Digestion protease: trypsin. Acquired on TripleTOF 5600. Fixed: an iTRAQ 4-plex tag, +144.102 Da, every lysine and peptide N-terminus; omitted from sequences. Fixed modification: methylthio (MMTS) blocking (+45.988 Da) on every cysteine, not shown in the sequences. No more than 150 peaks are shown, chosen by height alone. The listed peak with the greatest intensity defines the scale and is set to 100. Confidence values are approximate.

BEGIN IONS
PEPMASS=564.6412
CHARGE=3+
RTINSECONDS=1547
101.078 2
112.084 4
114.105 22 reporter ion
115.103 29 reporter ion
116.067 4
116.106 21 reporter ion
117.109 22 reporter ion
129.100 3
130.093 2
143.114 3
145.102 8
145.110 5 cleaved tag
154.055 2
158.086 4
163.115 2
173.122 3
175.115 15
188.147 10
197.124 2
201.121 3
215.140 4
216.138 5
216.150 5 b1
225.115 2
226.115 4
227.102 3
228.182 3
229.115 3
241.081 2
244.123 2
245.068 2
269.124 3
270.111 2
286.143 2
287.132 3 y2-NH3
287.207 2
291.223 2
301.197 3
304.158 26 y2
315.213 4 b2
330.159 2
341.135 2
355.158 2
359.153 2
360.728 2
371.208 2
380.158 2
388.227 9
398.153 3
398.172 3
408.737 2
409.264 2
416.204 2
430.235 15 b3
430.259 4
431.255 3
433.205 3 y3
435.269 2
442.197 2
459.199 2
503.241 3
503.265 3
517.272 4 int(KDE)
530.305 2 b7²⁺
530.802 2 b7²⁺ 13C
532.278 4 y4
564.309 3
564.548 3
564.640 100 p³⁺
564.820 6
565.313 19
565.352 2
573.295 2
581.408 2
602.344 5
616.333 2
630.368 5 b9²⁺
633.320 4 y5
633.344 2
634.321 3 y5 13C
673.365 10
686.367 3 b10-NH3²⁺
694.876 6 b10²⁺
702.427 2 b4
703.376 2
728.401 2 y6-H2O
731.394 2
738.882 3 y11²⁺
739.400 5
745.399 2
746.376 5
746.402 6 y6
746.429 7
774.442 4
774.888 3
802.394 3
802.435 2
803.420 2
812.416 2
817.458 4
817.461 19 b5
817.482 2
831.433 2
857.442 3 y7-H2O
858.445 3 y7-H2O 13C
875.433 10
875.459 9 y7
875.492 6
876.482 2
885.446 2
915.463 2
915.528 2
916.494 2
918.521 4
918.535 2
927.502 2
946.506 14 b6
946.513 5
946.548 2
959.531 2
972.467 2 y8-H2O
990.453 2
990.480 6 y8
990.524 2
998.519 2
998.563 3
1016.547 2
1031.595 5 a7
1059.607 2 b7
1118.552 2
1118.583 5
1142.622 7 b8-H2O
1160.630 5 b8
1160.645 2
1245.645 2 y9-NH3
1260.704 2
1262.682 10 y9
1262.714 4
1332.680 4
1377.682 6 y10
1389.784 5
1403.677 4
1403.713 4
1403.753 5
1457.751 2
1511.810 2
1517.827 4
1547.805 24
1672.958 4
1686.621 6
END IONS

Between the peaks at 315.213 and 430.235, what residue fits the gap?
The interval measures 115.022 and matches aspartate (D), residue mass 115.027.

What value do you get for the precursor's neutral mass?
Neutral mass: 1690.902 Da; formula: (m/z − 1.00728) × 3.

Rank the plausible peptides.
AVDKDELTVEER
Estimated probability: 99%

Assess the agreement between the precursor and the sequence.
The m/z calculates to 564.6400, so the error is +2.2 ppm.

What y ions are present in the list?
y2, y3, y4, y5, y6, y7, y8, y9, y10 and y11.

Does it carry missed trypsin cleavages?
1, C-terminal to K4.